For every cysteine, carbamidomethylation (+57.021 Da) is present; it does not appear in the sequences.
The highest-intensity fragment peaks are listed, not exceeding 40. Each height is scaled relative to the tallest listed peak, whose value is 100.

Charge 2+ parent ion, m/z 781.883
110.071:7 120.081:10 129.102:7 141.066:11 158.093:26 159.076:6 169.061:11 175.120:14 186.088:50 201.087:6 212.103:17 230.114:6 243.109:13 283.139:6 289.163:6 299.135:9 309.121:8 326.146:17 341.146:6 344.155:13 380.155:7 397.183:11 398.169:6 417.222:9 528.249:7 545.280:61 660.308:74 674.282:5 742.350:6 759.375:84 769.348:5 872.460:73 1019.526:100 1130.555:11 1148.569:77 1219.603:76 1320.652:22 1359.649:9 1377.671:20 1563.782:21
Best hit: NAGTAEFLVDQQNR, very high
Modifications: none
Calculated monoisotopic mass: 1561.7485 Da
Intensity explained: 91%
Cleavages seen: 12 of 13
Observed mass: 1561.751 Da
Stretches of unproven order: N1-A2
Explained peaks:
F immonium: 120.08
int. GT-H2O: 141.07
a2: 158.09
int. GT: 159.08
b2-NH3: 169.06
y1: 175.12
b2: 186.09
int. AE: 201.09
int. AGT-H2O: 212.10
int. AGT: 230.11
b3: 243.11
y2: 289.16
b4-H2O: 326.15
b4: 344.16
b5-H2O: 397.18
b5-NH3: 398.17
y3: 417.22
y4-NH3: 528.25
y4: 545.28
y5: 660.31
b7-NH3: 674.28
y6-NH3: 742.35
y6: 759.38
y7: 872.46
y8: 1019.53
y9-H2O: 1130.56
y9: 1148.57
y10: 1219.60
y11: 1320.65
y12: 1377.67

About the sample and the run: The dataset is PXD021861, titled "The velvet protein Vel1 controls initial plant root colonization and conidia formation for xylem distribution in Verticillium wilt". Organism(s): Verticillium dahliae JR2. Sample details: strain: JR2; material: mycelium; medium: potato dextrose medium; time: 72 h growth; extract: GFP-Trap affinity pull-down. The enzyme used for digestion was trypsin. Which instrument? Q Exactive HF. Processing: isotope clusters collapsed and converted to charge 1; other peaks left as measured.